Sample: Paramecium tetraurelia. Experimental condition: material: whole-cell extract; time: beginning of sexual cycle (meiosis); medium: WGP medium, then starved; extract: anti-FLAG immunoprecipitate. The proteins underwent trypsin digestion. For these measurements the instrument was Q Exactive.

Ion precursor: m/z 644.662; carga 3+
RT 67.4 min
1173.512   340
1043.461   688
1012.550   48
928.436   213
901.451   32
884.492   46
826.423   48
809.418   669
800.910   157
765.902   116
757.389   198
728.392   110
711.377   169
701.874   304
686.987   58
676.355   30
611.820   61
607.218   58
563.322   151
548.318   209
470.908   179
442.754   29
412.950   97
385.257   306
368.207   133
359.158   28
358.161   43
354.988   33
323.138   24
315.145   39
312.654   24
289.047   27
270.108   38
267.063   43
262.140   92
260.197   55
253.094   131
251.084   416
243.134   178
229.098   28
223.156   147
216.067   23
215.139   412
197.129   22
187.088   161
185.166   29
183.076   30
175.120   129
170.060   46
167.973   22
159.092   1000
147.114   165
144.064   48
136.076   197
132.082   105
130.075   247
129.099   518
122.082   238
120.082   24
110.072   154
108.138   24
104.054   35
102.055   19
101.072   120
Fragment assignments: a2 at 101.072 | Imm-E at 102.055 | Imm-Y at 136.076 | y1 at 147.114 | Imm-W at 159.092 | y2 at 260.197 | b3 at 315.145 | y8++ at 442.754 | y10++ at 563.322 | y12++ at 701.874 | y7 at 728.392 | y13-NH3++ at 757.389 | y13++ at 765.902 | y14-NH3++ at 800.910 | y14++ at 809.418 | y8 at 884.492 | y9 at 1012.550
First choice: GAWSQNYLQRPGEGQLK
Probability: 99%
Modifications: none; Elemental formula: C85H130N26O26; Calculated monoisotopic mass: 1930.9650 Da; Explained intensity: 36%; Bonds covered: 9 of 16; Taxon: Paramecium tetraurelia; Observed mass: 1930.964 Da
Probably co-isolated: IEDCNYYPIR, 2+, precursor 643.30. Ions: y1 at 175.120 | b2 at 243.134 | b3 at 358.161 | y3 at 385.257 | y4 at 548.318 | y5 at 711.377 | y7 at 928.436 | y8 at 1043.461